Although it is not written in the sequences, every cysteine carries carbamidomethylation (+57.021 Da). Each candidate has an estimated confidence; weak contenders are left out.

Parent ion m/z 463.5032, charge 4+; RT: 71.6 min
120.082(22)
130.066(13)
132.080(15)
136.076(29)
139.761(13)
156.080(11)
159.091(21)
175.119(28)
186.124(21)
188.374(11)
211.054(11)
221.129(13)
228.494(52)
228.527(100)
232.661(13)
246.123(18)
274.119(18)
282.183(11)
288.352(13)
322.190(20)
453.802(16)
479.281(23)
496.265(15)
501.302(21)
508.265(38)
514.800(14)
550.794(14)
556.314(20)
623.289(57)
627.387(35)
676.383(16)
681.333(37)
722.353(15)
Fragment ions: 175.119 is y1; 322.190 is y2; 508.265 is y3; 623.289 is y4; 722.353 is y5; 479.281 is b8^2+; 514.800 is b9^2+; 246.123 is y3-NH3^2+; 556.314 is b10-H2O^2+; 120.082 is imm. F; 136.076 is imm. Y; 159.091 is imm. W
Shortlist:
- RLKPGYLEATVDWFR (confidence 0.99)
Chemical formula: C87H131N23O22
Theoretical neutral mass: 1849.9839 Da
Precursor error: -0.1 ppm
Taxon: Homo sapiens
Order taken from the database: R1-E8

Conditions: Source species: Homo sapiens. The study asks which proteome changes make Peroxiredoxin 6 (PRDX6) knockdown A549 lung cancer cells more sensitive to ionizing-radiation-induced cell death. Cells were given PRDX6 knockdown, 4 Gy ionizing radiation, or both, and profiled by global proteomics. Experimental condition: strain: A549; material: cells. Protease used: trypsin. Fragmentation by HCD; spectra measured on Orbitrap Exploris 480.